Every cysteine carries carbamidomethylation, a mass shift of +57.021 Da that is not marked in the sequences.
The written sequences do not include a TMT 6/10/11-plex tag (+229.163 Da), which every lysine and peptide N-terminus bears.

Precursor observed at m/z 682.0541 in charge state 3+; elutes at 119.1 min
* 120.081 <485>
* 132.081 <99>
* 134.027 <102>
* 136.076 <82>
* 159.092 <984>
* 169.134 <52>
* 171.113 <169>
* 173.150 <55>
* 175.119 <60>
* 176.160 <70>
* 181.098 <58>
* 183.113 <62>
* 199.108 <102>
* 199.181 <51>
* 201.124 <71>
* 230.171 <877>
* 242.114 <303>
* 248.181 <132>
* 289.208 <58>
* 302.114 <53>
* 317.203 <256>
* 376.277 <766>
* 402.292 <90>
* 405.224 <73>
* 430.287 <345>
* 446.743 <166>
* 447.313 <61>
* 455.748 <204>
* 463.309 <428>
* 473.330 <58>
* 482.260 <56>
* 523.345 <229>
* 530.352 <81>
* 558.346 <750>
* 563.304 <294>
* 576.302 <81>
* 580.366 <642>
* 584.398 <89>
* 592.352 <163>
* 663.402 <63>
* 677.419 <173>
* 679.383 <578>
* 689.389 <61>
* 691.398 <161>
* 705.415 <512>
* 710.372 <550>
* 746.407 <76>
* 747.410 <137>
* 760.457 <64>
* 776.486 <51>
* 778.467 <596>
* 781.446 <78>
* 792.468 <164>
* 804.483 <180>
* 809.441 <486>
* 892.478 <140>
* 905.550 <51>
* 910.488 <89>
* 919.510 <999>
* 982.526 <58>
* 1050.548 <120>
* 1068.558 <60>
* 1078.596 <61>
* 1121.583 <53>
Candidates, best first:
- GFEFVTASALISESK (prob. 0.99)
Modified residues: only the fixed ones; Molecular formula: C88[13C]8H152N18[15N]2O28; Theoretical neutral mass: 2043.1294 Da; Intensity explained: 38%; Backbone bonds with an ion: 11 of 14; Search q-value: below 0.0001; From protein: Protein SON (Son, Q9QX47); Position in protein: 1638-1652; Neutral mass: 2043.140 Da; Order not fixed by the main ion series: G1-E3, A7-S8
Annotation:
* 120.081 <485> "imm. F"
* 132.081 <99> "n/a"
* 134.027 <102> "n/a"
* 136.076 <82> "n/a"
* 159.092 <984> "n/a"
* 169.134 <52> "n/a"
* 171.113 <169> "n/a"
* 173.150 <55> "n/a"
* 175.119 <60> "n/a"
* 176.160 <70> "n/a"
* 181.098 <58> "n/a"
* 183.113 <62> "n/a"
* 199.108 <102> "n/a"
* 199.181 <51> "n/a"
* 201.124 <71> "n/a"
* 230.171 <877> "cleaved tag"
* 242.114 <303> "n/a"
* 248.181 <132> "n/a"
* 289.208 <58> "n/a"
* 302.114 <53> "n/a"
* 317.203 <256> "n/a"
* 376.277 <766> "y_1"
* 402.292 <90> "n/a"
* 405.224 <73> "n/a"
* 430.287 <345> "n/a"
* 446.743 <166> "n/a"
* 447.313 <61> "n/a"
* 455.748 <204> "n/a"
* 463.309 <428> "y_2"
* 473.330 <58> "n/a"
* 482.260 <56> "n/a"
* 523.345 <229> "n/a"
* 530.352 <81> "n/a"
* 558.346 <750> "n/a"
* 563.304 <294> "b_3"
* 576.302 <81> "n/a"
* 580.366 <642> "n/a"
* 584.398 <89> "n/a"
* 592.352 <163> "y_3"
* 663.402 <63> "n/a"
* 677.419 <173> "n/a"
* 679.383 <578> "y_4"
* 689.389 <61> "n/a"
* 691.398 <161> "n/a"
* 705.415 <512> "n/a"
* 710.372 <550> "b_4"
* 746.407 <76> "n/a"
* 747.410 <137> "n/a"
* 760.457 <64> "n/a"
* 776.486 <51> "n/a"
* 778.467 <596> "n/a"
* 781.446 <78> "a_5"
* 792.468 <164> "y_5"
* 804.483 <180> "n/a"
* 809.441 <486> "b_5"
* 892.478 <140> "b_6-H2O"
* 905.550 <51> "y_6"
* 910.488 <89> "b_6"
* 919.510 <999> "n/a"
* 982.526 <58> "n/a"
* 1050.548 <120> "b_8-H2O"
* 1068.558 <60> "b_8"
* 1078.596 <61> "n/a"
* 1121.583 <53> "b_9-H2O"
Probably co-isolated: SIQFVDWCPTGFK (3+), giving b_2 430.287, y_2 523.345, b_3 558.346, y_3 580.366, b_4 705.415, y_5 778.467, b_5 804.483, b_6 919.510

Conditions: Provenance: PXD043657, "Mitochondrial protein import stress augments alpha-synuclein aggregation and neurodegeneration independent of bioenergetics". The biological source of the sample is Mus musculus. The sample: material: spinal cord, Triton X-100 insoluble fraction; extract: 0.5% Triton X-100 insoluble fraction. Protein digestion was performed with trypsin. Acquired on Orbitrap Fusion Lumos.